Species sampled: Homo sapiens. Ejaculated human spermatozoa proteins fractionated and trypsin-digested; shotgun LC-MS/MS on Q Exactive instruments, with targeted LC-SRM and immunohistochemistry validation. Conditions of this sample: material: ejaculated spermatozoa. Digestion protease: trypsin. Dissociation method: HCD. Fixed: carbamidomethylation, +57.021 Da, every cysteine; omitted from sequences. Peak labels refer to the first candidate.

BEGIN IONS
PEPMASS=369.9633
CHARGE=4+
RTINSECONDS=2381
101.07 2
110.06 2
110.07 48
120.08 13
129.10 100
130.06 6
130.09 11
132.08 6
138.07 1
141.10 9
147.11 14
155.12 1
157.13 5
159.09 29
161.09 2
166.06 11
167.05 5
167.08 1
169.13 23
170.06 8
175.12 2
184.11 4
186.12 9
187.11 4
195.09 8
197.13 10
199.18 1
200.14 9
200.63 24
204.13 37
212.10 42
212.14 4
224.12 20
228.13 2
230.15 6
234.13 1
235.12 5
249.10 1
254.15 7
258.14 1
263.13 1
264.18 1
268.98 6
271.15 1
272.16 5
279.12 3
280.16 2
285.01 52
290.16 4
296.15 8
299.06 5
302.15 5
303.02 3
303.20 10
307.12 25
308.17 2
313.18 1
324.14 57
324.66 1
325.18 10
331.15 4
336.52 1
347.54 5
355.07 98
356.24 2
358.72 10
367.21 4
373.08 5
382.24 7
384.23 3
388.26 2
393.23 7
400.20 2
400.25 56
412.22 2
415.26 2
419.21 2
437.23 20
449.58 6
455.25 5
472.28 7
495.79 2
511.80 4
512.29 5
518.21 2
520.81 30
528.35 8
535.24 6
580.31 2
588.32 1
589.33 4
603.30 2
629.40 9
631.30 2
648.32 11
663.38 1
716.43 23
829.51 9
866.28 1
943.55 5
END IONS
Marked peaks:
mz,ion
147.11,y1 +K
204.13,y2 +G
303.20,y3 +V
400.25,y4 +P
200.63,y4++
528.35,y5 +K
629.40,y6 +T
716.43,y7 +S
358.72,y7++
829.51,y8 +I
415.26,y8++
943.55,y9 +N
472.28,y9++
520.81,y10++ +P
347.54,y10+++
589.33,y11++ +H
393.23,y11+++
455.25,y12+++ +W
437.23,b3 +LWH
648.32,b5 +PN
324.66,b5++
129.10,y1-H2O
130.09,y1-NH3
186.12,y2-H2O
187.11,y2-NH3
382.24,y4-H2O
511.80,y10-H2O++
512.29,y10-NH3++
419.21,b3-H2O
631.30,b5-NH3
254.15,int(PVG)
535.24,int(WHPN)
110.07,immonium H
159.09,immonium W
Leading candidate: LWHPNISTKPVGK, high, 99%
Calculated mass: 1475.8249 Da | Precursor mass error: -0.5 ppm | Share of listed intensity explained: 49% | Protein: WD repeat-containing protein 64 (WDR64, B1ANS9) | Position in protein: 349-361 | Order taken from the database: none